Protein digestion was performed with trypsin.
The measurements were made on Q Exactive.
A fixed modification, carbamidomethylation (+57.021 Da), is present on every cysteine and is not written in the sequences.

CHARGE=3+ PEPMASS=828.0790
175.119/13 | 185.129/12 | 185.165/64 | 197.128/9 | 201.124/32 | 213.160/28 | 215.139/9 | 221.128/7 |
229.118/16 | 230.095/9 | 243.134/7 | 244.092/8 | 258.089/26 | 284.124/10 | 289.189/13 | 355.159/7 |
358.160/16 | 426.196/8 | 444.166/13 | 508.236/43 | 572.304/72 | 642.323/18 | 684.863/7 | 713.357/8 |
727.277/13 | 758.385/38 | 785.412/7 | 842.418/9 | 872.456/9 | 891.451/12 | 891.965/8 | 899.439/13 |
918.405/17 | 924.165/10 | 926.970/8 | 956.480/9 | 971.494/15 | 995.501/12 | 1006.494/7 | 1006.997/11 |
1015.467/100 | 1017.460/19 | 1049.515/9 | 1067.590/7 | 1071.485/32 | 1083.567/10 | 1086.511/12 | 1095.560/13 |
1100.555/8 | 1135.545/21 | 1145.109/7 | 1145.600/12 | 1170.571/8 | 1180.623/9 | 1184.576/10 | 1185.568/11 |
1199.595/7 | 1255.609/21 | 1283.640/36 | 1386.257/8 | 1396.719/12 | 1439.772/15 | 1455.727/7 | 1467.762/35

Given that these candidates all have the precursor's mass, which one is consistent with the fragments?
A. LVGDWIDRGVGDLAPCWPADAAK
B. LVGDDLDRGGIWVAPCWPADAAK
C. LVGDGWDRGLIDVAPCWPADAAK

A.

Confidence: near certain
Annotation: 185.129 [internal LA], 185.165 [a2], 201.124 [y2-NH3], 213.160 [b2], 229.118 [internal ID], 230.095 [internal PC-CO], 258.089 [internal PC], 284.124 [internal PAD], 289.189 [y3], 355.159 [internal PADA], 426.196 [internal PADAA], 508.236 [y9++], 572.304 [y6], 642.323 [b12++], 758.385 [y7], 842.418 [y16++], 956.480 [y18++], 995.501 [b9-NH3], 1015.467 [y9], 1049.515 [y19++], 1086.511 [y10], 1135.545 [y21++], 1199.595 [y11], 1283.640 [b12], 1396.719 [b13], 1439.772 [a14], 1467.762 [b14]